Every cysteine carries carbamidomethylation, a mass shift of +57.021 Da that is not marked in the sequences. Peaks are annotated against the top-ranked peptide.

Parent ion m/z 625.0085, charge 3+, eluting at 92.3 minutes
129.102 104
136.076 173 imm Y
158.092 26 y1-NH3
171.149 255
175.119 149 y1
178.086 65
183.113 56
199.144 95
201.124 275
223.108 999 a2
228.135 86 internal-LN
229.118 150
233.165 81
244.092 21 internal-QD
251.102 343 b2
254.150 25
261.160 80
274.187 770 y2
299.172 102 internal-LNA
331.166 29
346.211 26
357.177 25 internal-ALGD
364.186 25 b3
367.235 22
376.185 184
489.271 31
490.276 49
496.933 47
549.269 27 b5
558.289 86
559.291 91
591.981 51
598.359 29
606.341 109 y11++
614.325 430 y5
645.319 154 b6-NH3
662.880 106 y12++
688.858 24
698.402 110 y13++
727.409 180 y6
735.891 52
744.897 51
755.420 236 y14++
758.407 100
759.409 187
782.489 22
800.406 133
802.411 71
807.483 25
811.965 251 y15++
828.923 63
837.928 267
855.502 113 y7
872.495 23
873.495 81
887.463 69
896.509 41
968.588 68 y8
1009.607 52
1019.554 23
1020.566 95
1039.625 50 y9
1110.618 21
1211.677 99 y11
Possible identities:
* SYLNALGDALKIPQDVR | almost certain
Monoisotopic mass: 1872.0105 Da
Precursor mass error: -3.6 ppm
Explained intensity: 59%
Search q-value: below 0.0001
Neutral mass: 1872.004 Da

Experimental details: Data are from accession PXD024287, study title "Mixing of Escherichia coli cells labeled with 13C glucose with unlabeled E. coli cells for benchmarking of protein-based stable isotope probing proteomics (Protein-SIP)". The sample was obtained from Escherichia coli. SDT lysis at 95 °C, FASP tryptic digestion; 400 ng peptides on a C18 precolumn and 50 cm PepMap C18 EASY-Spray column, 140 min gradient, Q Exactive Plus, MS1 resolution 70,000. Conditions of this sample: strain: K-12; material: cell pellet; medium: M9 minimal medium with glucose. Protease: trypsin. Tandem mass spectra were obtained on Q Exactive Plus by means of HCD fragmentation.